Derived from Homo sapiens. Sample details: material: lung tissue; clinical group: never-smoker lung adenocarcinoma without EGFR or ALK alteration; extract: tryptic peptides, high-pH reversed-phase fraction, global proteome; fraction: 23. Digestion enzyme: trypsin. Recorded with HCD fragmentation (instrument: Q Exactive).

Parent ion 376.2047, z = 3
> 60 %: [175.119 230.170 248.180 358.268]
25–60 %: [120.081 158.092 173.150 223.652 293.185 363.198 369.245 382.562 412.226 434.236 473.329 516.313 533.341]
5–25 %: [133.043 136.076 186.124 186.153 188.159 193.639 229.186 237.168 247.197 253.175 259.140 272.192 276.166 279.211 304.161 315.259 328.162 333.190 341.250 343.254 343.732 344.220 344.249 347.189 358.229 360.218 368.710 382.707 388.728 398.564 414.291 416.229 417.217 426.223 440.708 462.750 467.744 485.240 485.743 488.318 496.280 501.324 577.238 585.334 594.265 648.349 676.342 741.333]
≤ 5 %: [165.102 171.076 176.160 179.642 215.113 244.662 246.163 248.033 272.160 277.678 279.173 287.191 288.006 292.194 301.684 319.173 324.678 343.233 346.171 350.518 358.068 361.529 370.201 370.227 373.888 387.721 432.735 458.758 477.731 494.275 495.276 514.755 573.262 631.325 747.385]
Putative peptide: [TMT6plex]-RFC[Carbamidomethyl]ASTR
ID confidence: 99%
Precursor mass error: +0.6 ppm; Matched intensity: 40%; Bond coverage: 6 of 6; Neutral mass: 1125.592 Da
Peak annotations: imm(F) at 120.081; imm(C(cam)) at 133.043; y1-NH3 at 158.092; y1 at 175.119; b1²⁺ at 193.639; intact tag at 230.170; y2-NH3 at 259.140; y2 at 276.166; y3-NH3 at 346.171; b3²⁺ at 347.189; y3 at 363.198; prec-H2O³⁺ at 370.201; b4²⁺ at 382.707; y4-H2O at 416.229; b5²⁺ at 426.223; y4 at 434.236; b6-H2O²⁺ at 467.744; b2-NH3 at 516.313; b2 at 533.341; y5-NH3 at 577.238; y5 at 594.265; b3-NH3 at 676.342; y6 at 741.333; b4-NH3 at 747.385